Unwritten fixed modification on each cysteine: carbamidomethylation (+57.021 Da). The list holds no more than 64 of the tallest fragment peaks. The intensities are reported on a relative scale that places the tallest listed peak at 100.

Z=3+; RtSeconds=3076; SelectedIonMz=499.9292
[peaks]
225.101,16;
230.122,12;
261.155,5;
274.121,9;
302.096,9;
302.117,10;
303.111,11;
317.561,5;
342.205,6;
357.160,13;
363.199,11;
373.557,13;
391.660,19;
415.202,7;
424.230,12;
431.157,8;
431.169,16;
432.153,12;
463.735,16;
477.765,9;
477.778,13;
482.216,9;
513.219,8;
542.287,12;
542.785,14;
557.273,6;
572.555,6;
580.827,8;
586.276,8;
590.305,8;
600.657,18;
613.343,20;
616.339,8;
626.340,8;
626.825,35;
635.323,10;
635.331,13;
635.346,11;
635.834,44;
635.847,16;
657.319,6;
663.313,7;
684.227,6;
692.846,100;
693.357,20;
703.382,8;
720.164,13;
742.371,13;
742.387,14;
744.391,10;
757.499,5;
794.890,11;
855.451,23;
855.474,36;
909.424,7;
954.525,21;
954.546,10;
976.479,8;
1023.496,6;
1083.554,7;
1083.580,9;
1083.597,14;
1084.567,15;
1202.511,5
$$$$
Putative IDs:
* IDWEVLEHISTR, probability 0.99
Monoisotopic mass: 1496.7623 Da
Error: +2.3 ppm
Bond coverage: 8 of 11
Protein match: GMP synthase [glutamine-hydrolyzing] (guaA, A0ABY6HYM2)
Precursor neutral mass: 1496.766 Da
Residues the ladder does not order: H8-I9, S10-R12
What each peak is:
  363.199 y3
  613.343 y5
  742.387 y6
  855.474 y7
  954.546 y8
  477.778 y8++
  1083.580 y9
  542.287 y9++
  635.331 y10++
  692.846 y11++
  415.202 b3
  626.340 y10-H2O++
  626.825 y10-NH3++
  342.205 int EVL
  431.157 int DWE
  542.785 y9++ iso1

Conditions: Source species: Candidatus Lokiarchaeum ossiferum. Enzyme used for proteolysis: trypsin. Data were collected on timsTOF HT.